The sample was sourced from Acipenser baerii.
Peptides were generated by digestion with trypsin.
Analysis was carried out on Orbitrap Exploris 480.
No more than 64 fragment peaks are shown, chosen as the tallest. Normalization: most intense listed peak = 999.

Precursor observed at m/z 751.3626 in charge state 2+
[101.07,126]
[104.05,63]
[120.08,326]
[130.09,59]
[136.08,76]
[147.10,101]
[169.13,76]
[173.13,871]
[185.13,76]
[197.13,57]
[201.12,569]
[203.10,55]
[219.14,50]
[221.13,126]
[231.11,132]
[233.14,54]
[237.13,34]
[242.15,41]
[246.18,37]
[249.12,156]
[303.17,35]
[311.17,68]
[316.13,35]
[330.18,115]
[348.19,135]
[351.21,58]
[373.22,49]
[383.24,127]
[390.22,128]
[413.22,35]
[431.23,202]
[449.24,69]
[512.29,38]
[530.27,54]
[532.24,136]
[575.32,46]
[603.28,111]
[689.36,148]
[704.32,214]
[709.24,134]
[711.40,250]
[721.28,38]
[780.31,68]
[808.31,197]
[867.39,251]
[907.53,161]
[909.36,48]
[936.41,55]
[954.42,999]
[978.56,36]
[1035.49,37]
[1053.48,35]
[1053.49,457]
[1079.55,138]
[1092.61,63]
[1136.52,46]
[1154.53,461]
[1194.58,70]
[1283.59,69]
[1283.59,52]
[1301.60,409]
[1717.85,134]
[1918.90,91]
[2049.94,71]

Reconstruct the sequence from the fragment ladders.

Precursor (2+) at m/z 751.3626: neutral mass 1500.711 Da.

Stepping through the y ions from the C-terminus, beginning from water plus a proton (19.018):
y2 246.18: +227.16 = a gap that may be K + V (this step gives no order)
y3 383.24: +137.06 = H
y4 532.24: +149.00 = C(+45.99)
y5 603.28: +71.04 = A
y6 704.32: +101.04 = T
y7 867.39: +163.07 = Y
y8 954.42: +87.03 = S
y9 1053.49: +99.07 = V
y10 1154.53: +101.04 = T
y11 1301.60: +147.07 = F
Delta (MH+ - last y): 200.12 = a gap that may be L/I + S, or T + V (this step gives no order)

Series: b; read from: N-terminus; start: a proton (1.007):
b2 201.12: +200.11 = a gap that may be L/I + S, or T + V (this step gives no order)
b3 348.19: +147.07 = F
b4 449.24: +101.05 = T

Combined: {200.11}FTVSYTAC(+45.99)H{227.16}. These steps give only the mass of each gap.

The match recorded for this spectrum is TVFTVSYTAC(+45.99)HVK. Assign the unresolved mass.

200.11: TV, 200.116 by calculation
227.16: VK, 227.163 by calculation
Whole peptide: calculated 1500.711 Da, measured 1500.711.

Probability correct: 99%
Explained peaks: 246.18: y2+ | 383.24: y3+ | 532.24: y4+ | 603.28: y5+ | 704.32: y6+ | 867.39: y7+ | 954.42: y8+ | 1053.49: y9+ | 1154.53: y10+ | 1301.60: y11+ | 201.12: b2+ | 348.19: b3+ | 449.24: b4+ | 130.09: y1-NH3+ | 936.41: y8-H2O+ | 1136.52: y10-H2O+ | 1283.59: y11-H2O+ | 330.18: b3-H2O+ | 431.23: b4-H2O+ | 173.13: a2+ | 221.13: int FT-CO | 231.11: int FT-H2O | 237.13: int HV | 249.12: int FT | 120.08: imm(F) | 136.08: imm(Y)